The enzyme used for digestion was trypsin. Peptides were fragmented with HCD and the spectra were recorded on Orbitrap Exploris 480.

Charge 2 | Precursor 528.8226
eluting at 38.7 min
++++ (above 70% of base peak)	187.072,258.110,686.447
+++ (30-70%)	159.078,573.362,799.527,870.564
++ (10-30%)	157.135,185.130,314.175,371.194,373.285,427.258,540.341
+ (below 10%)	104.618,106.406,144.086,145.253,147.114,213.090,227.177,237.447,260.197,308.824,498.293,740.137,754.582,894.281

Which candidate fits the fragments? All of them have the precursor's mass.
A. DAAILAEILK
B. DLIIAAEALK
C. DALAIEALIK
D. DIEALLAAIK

A, peptide DAAILAEILK. Matched fragment ions of the b and y series: 10 for A, 2 for B, 8 for C and 2 for D.

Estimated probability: 99%
Peak assignments:
147.114 → y1
157.135 → AI-CO internal
159.078 → a2
185.130 → AI internal
187.072 → b2
227.177 → IL internal
258.110 → b3
260.197 → y2
314.175 → LAE internal
371.194 → b4
373.285 → y3
427.258 → ILAE internal
573.362 → y5
686.447 → y6
799.527 → y7
870.564 → y8